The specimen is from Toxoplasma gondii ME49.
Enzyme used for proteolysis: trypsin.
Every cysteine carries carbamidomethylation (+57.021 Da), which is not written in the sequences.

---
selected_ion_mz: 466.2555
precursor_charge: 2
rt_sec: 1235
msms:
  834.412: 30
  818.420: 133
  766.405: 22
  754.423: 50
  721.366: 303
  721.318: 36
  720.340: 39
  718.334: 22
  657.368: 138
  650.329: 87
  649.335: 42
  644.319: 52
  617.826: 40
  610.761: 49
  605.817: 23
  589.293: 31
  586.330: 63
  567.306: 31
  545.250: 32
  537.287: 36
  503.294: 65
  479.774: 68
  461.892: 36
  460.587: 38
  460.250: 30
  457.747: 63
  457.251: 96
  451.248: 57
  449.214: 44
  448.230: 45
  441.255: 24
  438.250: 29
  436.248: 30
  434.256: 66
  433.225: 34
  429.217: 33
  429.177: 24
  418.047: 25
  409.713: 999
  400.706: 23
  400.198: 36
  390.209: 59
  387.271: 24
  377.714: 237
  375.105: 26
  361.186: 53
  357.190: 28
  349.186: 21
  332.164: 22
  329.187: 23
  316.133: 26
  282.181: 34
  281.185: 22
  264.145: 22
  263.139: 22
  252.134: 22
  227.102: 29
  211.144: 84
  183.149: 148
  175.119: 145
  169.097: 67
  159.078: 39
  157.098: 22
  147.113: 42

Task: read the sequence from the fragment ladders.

With a charge of 2+, the precursor at m/z 466.2555 amounts to 930.496 Da as a neutral molecule.

y series, read from the C-terminus, starting from water plus a proton (19.018):
y1 175.119: +156.101 = R
y 390.209: +215.090 = a gap consistent with N + T, or Q + S
y 503.294: +113.085 = L/I
y 650.329: +147.035 = M(+15.99)
y 721.366: +71.037 = A
y 818.420: +97.054 = P
From: last y ion; to: whole peptide (MH+); difference: 113.08 = L/I

With a proton (1.007) as the starting point, the b ladder from the N-terminus reads:
b2 211.144: +210.137 = a gap consistent with L/I + P
b3 282.181: +71.037 = A
b4 429.217: +147.036 = M(+15.99)

Together the steps give LPAM(ox)L(215.090 Da)R, with each open stretch written as its mass. I and L are not distinguished.

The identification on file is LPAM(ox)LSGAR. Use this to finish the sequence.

SGA weighs 215.091, for the gap of 215.090.
Whole peptide: calculated 930.496 Da, measured 930.496.

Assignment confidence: secure
Interpreted peaks: 409.713 y8 2+, 721.366 y7, 377.714 y8-CH4SO 2+, 183.149 a2, 175.119 y1, 657.368 y7-CH4SO, 818.420 y8, 457.251 parent-H2O 2+, 650.329 y6, 211.144 b2, 169.097 internal-PA, 434.256 parent-CH4SO 2+, 503.294 y5, 586.330 y6-CH4SO, 390.209 y4, 361.186 y7 2+, 754.423 y8-CH4SO, 282.181 b3, 429.217 b4, 316.133 internal-PAM(ox), 400.706 y8-H2O 2+, 329.187 y7-CH4SO 2+, 332.164 internal-AM(ox)L